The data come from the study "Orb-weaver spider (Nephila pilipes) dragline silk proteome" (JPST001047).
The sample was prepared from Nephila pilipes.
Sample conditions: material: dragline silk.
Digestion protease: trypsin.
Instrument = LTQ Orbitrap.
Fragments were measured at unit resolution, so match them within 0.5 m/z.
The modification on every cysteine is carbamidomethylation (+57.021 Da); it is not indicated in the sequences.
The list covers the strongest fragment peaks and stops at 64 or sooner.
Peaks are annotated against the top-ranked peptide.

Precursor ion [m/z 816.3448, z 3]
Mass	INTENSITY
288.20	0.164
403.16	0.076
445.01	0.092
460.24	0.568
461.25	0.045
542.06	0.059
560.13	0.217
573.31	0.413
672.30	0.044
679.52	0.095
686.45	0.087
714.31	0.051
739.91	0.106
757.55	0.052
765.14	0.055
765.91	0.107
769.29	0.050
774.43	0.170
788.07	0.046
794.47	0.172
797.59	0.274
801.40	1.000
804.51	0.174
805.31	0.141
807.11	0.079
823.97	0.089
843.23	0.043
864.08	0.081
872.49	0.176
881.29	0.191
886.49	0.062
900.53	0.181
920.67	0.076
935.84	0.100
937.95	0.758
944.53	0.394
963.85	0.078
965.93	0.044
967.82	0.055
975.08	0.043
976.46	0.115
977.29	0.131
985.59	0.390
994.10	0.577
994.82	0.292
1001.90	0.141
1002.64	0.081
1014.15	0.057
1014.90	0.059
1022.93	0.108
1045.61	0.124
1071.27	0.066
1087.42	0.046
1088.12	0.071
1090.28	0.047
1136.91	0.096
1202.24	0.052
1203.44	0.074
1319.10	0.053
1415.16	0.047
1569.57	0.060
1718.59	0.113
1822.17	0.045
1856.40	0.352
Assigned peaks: 288.20: y2 +LR, 403.16: y3 +D, 460.24: y4 +G, 573.31: y5 +L, 686.45: y6 +I, 801.40: y7 +D, 900.53: y8 +V, 679.52: y12^2+, 794.47: y14^2+ +DD, 944.53: y17^2+ +N(deam)GQ, 1001.90: y18^2+ +D, 1045.61: y19^2+ +S, 445.01: b4, 560.13: b5 +D, 1090.28: b10, 774.43: b14^2+, 823.97: b15^2+ +V, 881.29: b16^2+ +D, 937.95: b17^2+ +I, 994.10: b18^2+ +L, 1022.93: b19^2+ +G, 1136.91: b21^2+ +DL, 714.31: b7-H2O, 843.23: b8-NH3, 765.14: b14-H2O^2+, 872.49: b16-H2O^2+, 985.59: b18-H2O^2+, 935.84: y17-NH3^2+ or y17-H2O^2+, 461.25: y4 isotope
Likeliest peptide: DNQSDN(deam)GQDDNDNNVDILGDLR 85% or DNQSDNGQ(deam)DDNDNNVDILGDLR 10%
The fragments leave the site open.
Mods: deamidation on N6; Calculated mass: 2446.0116 Da; Bonds covered: 13 of 21; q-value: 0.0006; Protein: Uncharacterized protein (NPIL_72661, A0A8X6MMH5); Location: 550-571; Species: Nephila pilipes; Precursor neutral mass: 2446.013 Da; Order taken from the database: D1-Q3, N6-Q8, N11-N14